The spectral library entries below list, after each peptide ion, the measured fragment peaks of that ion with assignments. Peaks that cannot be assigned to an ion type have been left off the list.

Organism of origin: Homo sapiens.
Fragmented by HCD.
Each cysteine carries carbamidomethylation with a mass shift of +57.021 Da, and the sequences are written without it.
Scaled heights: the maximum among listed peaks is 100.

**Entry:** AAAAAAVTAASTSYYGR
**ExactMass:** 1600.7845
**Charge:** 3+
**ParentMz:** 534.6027
115.087/61 [a2]  136.075/41 [imm Y]  143.081/100 [b2]  145.097/16 [internal TA-CO]  173.092/16 [internal TA]  173.128/12 [internal VT-CO]  175.119/33 [y1]  201.123/18 [internal VT]  214.118/89 [b3]  232.140/13 [y2]
257.161/24 [a4]  285.156/52 [b4]  313.186/12 [internal AAAV]  328.196/11 [a5]  343.198/11 [internal AAVT]  356.192/32 [b5]  395.203/44 [y3]  427.228/36 [b6]  558.266/55 [y4]  609.337/26 [b8-H2O]
627.345/12 [b8]  645.297/100 [y5]  680.369/11 [b9-H2O]  746.344/65 [y6]  833.378/93 [y7]  886.399/16 [y8-H2O]  904.417/56 [y8]  975.449/24 [y9]  1058.493/14 [y10-H2O]  1076.500/39 [y10]
$$$$
How sure: confident, 99%